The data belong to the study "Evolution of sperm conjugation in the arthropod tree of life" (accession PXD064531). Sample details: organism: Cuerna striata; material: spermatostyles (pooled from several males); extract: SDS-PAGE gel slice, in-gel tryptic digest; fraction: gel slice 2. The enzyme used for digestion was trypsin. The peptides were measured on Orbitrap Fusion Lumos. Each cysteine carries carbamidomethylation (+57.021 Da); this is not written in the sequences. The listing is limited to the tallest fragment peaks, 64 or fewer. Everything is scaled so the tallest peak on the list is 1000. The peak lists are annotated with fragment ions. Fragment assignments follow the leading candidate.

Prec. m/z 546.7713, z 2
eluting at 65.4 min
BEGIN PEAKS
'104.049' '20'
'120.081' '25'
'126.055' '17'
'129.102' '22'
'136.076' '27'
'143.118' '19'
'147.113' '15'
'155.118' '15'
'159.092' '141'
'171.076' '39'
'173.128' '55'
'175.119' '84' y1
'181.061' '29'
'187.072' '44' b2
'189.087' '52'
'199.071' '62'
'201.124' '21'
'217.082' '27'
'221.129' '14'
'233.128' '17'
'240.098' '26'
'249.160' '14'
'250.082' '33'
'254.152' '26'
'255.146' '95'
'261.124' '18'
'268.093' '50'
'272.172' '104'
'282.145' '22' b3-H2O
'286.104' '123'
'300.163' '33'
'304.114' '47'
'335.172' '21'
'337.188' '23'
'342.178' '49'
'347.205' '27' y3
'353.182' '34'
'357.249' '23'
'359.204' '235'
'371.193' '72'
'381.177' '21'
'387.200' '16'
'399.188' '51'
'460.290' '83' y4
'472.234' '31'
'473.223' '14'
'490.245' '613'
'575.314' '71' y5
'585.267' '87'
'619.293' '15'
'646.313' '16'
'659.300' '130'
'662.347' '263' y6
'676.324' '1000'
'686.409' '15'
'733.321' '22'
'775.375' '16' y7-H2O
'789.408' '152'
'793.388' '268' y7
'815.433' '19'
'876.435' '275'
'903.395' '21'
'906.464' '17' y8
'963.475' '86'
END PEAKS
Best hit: EGIMSDLATR (confidence 99%)
PTMs: none
Chemical formula: C44H77N13O17S
Theoretical neutral mass: 1091.5281 Da
Explained intensity: 17%
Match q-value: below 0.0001
Residues the ladder does not order: E1-G2, A8-T9
Further peaks fit a co-eluting peptide: ESSLWMSPR (2+, m/z 546.76): b2 217.082, y2 272.172, b3 304.114, y3 359.204, y4 490.245, y5 676.324, y6 789.408, y7 876.435, y8 963.475